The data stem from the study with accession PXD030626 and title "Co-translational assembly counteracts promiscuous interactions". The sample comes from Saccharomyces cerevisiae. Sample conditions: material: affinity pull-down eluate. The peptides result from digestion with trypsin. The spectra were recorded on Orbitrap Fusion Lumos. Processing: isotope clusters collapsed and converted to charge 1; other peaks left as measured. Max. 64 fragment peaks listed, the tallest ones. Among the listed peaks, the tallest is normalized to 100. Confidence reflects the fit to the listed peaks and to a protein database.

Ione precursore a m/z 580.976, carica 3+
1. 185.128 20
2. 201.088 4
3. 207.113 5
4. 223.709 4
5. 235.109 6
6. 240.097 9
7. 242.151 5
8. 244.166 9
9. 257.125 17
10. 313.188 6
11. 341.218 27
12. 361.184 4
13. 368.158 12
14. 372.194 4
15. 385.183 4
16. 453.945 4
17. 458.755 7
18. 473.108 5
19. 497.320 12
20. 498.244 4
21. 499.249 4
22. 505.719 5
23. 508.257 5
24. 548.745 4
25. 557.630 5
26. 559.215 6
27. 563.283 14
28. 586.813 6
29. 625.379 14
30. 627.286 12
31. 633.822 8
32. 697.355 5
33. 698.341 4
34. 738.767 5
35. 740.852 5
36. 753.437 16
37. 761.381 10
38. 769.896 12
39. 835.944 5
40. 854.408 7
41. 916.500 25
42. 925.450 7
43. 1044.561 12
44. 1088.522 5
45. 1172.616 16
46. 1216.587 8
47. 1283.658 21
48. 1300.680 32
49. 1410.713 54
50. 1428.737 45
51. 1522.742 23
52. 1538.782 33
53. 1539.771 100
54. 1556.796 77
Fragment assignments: 185.128: b2; 242.151: internal LQ; 244.166: y2; 257.125: internal QQ; 313.188: b3; 341.218: y3; 385.183: internal QQQ; 458.755: y7(2+); 497.320: y4; 586.813: y9(2+); 625.379: y5; 753.437: y6; 916.500: y7; 1044.561: y8; 1172.616: y9; 1283.658: y10-17; 1300.680: y10; 1428.737: y11; 1539.771: y12-17; 1556.796: y12
Best match: ALQQQQQYQQRPPK (99%)
PTMs: none | Elemental formula: C75H121N25O23 | Explained intensity: 61% | Species: Saccharomyces cerevisiae | Neutral mass: 1739.906 Da